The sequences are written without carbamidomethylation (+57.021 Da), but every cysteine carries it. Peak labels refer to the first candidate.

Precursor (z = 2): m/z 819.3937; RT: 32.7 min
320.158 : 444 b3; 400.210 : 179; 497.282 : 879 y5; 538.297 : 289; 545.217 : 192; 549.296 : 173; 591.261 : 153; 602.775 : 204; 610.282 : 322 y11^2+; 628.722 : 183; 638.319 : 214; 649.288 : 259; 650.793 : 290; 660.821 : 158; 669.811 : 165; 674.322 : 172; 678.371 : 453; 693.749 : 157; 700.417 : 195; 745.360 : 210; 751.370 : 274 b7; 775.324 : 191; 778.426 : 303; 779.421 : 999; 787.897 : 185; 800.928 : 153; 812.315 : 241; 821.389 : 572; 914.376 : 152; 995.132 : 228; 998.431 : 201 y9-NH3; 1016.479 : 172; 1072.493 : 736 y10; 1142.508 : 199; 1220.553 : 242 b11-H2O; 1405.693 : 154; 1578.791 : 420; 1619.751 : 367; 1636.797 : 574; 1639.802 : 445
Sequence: ATFVFGQM[+15.9949]NEPPGAR - 0.90
Mods: oxidation on M8
Mass error: +3.7 ppm
Explained intensity: 26%
From protein: ATP synthase subunit beta (atpD, A5FLS1)
Residues: 237-251
Measured neutral mass: 1636.773 Da
Order taken from the database: A1-F3, G6-Q7, M8-E10, P11-R15

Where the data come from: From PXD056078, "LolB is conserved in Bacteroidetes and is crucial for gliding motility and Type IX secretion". The sample material stems from Flavobacterium johnsoniae. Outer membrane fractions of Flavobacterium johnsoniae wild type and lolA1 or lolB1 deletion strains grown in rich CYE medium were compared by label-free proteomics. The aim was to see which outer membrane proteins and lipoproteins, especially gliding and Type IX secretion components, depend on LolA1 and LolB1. Proteins were digested with trypsin. Spectra were acquired on timsTOF Pro.